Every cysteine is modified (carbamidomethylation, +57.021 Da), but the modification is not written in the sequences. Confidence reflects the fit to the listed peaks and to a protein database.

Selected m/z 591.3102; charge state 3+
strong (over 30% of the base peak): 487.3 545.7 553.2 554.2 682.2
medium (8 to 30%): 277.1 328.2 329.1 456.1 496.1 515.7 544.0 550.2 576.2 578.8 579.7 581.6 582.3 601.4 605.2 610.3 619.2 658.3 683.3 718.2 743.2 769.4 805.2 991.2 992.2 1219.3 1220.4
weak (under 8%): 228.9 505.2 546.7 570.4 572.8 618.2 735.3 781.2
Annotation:
y4 456.1
y4²⁺ 228.9
y5 +P 553.2
y5²⁺ 277.1
y6 +E 682.2
b5 550.2
b8 +GPT 805.2
b9 +W 991.2
b9²⁺ 496.1
b10²⁺ +V 545.7
b11²⁺ +E 610.3
b9-H2O²⁺ 487.3
b11-H2O²⁺ 601.4
y5+i 554.2
b9+i 992.2
Top hit: NPLPQGPTWVEPPSPR
Estimated confidence: 0.90
Modifications: none | Elemental formula: C81H122N22O23 | Precursor error: +1.9 ppm | Cleavages seen: 6 of 15 | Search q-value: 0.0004 | Protein: Chalcone synthase (KP509_02G034200, A0A8T2V4K3) | Protein positions: 40-55 | Stretches of unproven order: N1-Q5, G6-T8, P13-R16

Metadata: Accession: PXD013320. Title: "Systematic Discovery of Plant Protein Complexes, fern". The sample was taken from Ceratopteris richardii. Sample details: run type: fraction series; material: frond extract; extract: native extract, size exclusion chromatography. The proteins had been digested by trypsin. Spectra were acquired on Orbitrap Fusion. Expect fragment mass errors of up to 0.5 m/z.